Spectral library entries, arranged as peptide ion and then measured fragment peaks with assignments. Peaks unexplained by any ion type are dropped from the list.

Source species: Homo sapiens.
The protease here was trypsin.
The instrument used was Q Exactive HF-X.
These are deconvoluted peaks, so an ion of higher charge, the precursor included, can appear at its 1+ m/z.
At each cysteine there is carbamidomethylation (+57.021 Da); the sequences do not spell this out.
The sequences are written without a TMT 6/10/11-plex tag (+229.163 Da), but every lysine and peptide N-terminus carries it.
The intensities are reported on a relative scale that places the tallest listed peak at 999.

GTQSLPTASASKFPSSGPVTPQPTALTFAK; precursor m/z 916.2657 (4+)
1077.654 (999)(y8) 695.431 (959)(y4) 716.416 (951)(b5) 447.314 (943)(y2) 1734.984 (910)(b13) 226.119 (886)(internal-PQ)
594.383 (885)(y3) 230.171 (802)(whole tag) 376.277 (705)(y1) 1587.916 (659)(b12) 2360.294 (598)(b20) 2063.123 (542)(b17)
2259.246 (537)(b19) 603.331 (510)(b4) 2231.251 (400)(a19) 270.146 (389)(internal-PTA) 252.135 (387)(internal-PTA-H2O) 808.516 (382)(y5)
181.098 (359)(internal-PT-H2O) 1706.989 (291)(a13) 688.421 (263)(a5) 1302.765 (257)(y10) 2006.104 (241)(b16) 199.108 (225)(internal-PT)
879.553 (224)(y6) 198.124 (212)(internal-PQ-CO) 1919.069 (201)(b15) 171.113 (192)(internal-PT-CO) 1059.644 (190)(y8-H2O) 2343.284 (179)(b20-NH3)
2585.408 (176)(b22) 1559.920 (172)(a12) 516.299 (168)(b3) 3662.060 (164)(precursor) 120.081 (143)(Imm-F) 383.230 (141)(internal-LPTA)
169.134 (131)(internal-PV-CO) 2045.112 (121)(b17-H2O) 698.406 (119)(b5-H2O) 585.321 (118)(b4-H2O) 101.071 (116)(Imm-Q) 985.554 (102)(b8)
298.177 (102)(internal-SLP) 980.604 (100)(y7) 967.545 (100)(b8-H2O) 388.240 (93)(b2) 155.082 (91)(internal-GP) 197.129 (82)(internal-PV)
1569.904 (82)(b12-H2O) 1988.091 (82)(b16-H2O) 327.167 (79)(internal-TPQ) 914.516 (73)(b7)
Reliability: confident

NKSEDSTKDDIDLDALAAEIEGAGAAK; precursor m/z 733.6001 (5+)
2335.232 (999)(b15) 2264.195 (735)(b14) 2448.316 (370)(b16) 2519.354 (279)(b17) 2036.083 (267)(b12) 575.373 (241)(y4)
447.314 (221)(y2) 376.277 (197)(y1) 230.171 (160)(whole tag) 1807.970 (157)(b10) 703.433 (110)(y6) 518.352 (83)(y3)
102.055 (69)(Imm-E) 1692.943 (69)(b9) 1032.576 (65)(b5) 1921.055 (65)(b11) 2590.391 (61)(b18) 2149.167 (57)(b13)
2719.433 (52)(b19) 201.088 (48)(internal-AE) 215.140 (42)(internal-EI-CO) 243.135 (41)(internal-EI) 832.476 (41)(y7) 2420.322 (39)(a16)
646.411 (39)(y5) 2317.217 (31)(b15-H2O) 143.082 (30)(internal-AA) 300.156 (30)(internal-LDA) 2246.186 (24)(b14-H2O) 2430.305 (24)(b16-H2O)
2307.238 (22)(a15) 272.125 (21)(internal-AAE) 115.087 (20)(internal-AA-CO) 187.072 (20)(internal-DA) 186.088 (17)(internal-GAG) 185.129 (17)(internal-AL)
Reliability: confident

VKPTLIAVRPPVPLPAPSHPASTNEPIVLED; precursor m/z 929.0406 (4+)
2429.522 (999)(b19) 2108.378 (786)(b16) 2292.464 (711)(b18) 1940.288 (707)(b14) 3028.780 (624)(b25) 2401.527 (599)(a19)
110.071 (572)(Imm-H) 2899.737 (515)(b24) 230.171 (449)(whole tag) 2597.613 (400)(b21) 3000.785 (359)(a25) 2411.512 (241)(b19-H2O)
2274.446 (239)(b18-H2O) 245.077 (233)(y2-H2O) 1912.292 (232)(a14) 211.145 (226)(internal-PL) 1730.149 (226)(b12) 183.150 (222)(internal-PL-CO)
686.498 (222)(b2) 3011.760 (219)(b25-NH3) 2881.727 (219)(b24-H2O) 3125.833 (202)(b26) 1436.974 (177)(b9) 2080.385 (174)(a16)
600.264 (162)(internal-PASTNE) 2264.467 (154)(a18) 310.213 (151)(internal-VPL) 243.135 (138)(internal-LE) 2767.685 (132)(b23-H2O) 169.098 (123)(internal-PA)
1702.155 (121)(a12) 215.140 (112)(internal-TL) 1110.767 (112)(b6) 1419.947 (110)(b9-NH3) 997.683 (93)(b5) 185.165 (89)(internal-IV-CO)
2666.632 (86)(b22-H2O) 1181.804 (84)(b7) 471.222 (81)(internal-PASTN) 329.239 (78)(b1) 213.160 (76)(internal-IV) 2684.648 (73)(b22)
256.130 (68)(internal-APS) 1827.204 (67)(b13) 141.103 (67)(internal-PA-CO) 263.088 (59)(y2) 102.055 (56)(Imm-E) 341.146 (48)(internal-NEP)
Reliability: confident